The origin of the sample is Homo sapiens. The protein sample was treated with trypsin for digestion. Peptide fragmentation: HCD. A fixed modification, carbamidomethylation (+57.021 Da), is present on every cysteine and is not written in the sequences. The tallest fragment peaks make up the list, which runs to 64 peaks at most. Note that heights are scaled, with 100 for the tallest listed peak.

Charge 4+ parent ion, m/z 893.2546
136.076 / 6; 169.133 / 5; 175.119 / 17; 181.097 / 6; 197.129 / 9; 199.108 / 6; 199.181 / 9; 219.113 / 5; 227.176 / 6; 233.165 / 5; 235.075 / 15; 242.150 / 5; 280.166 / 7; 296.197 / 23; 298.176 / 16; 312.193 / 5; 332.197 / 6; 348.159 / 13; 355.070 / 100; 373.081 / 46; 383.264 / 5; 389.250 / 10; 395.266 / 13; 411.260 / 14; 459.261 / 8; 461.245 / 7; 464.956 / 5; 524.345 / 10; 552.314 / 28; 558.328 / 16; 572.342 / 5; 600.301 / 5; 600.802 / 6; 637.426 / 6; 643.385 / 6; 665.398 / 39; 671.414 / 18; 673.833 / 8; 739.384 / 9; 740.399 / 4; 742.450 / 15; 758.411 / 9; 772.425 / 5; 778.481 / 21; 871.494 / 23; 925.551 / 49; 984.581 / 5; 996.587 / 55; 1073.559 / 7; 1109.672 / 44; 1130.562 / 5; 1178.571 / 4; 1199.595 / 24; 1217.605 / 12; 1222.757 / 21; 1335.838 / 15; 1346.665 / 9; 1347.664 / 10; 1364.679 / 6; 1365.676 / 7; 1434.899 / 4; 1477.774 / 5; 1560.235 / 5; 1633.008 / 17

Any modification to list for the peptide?
Yes (oxidation on M17).

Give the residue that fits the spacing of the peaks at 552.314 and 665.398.
Taking the difference yields 113.084, in agreement with leucine or isoleucine (L/I), residue mass 113.084.

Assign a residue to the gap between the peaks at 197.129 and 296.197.
Observed 99.068, residue mass 99.068, matched to valine (V).

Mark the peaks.
175.119 -> y_1, 389.250 -> y_3, 552.314 -> y_4, 665.398 -> y_5, 778.481 -> y_6, 925.551 -> y_7, 996.587 -> y_8, 1109.672 -> y_9, 1222.757 -> y_10, 1335.838 -> y_11, 1434.899 -> y_12, 1633.008 -> y_14, 197.129 -> b_2, 296.197 -> b_3, 395.266 -> b_4, 558.328 -> b_5, 671.414 -> b_6, 742.450 -> b_7, 871.494 -> b_8, 1073.559 -> b_10, 1217.605 -> b_12, 1364.679 -> b_13, 1199.595 -> b_12-H2O, 1346.665 -> b_13-H2O, 169.133 -> a_2, 181.097 -> PT-H2O internal, 199.108 -> PT internal, 199.181 -> LL-CO internal, 219.113 -> AF internal, 227.176 -> LL internal, 235.075 -> SM[Oxidation] internal, 280.166 -> PTV-H2O internal, 298.176 -> PTV internal, 312.193 -> LPT internal, 332.197 -> IAF internal, 348.159 -> LSM[Oxidation] internal, 411.260 -> LPTV internal, 459.261 -> PVVY internal, 461.245 -> LLSM[Oxidation] internal, 524.345 -> PTVLI internal, 572.342 -> PVVYI internal, 637.426 -> PTVLII internal, 643.385 -> PVVYIA internal, 136.076 -> imm. Y, 1347.664 -> b_13-H2O+i, 1365.676 -> b_13+i

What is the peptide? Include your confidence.
VPVVYIAESDGSFLLSM[Oxidation]LPTVLIIAFLLYTIR (confidence 0.98)

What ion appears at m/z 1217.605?
That peak, m/z 1217.605, is b_12: the first 12 residues (VPVVYIAESDGS), charge 1+.

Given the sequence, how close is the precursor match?
The calculated value is m/z 893.2540, and the resulting error is +0.6 ppm.

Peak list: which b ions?
b2, b3, b4, b5, b6, b7, b8, b10, b12 and b13.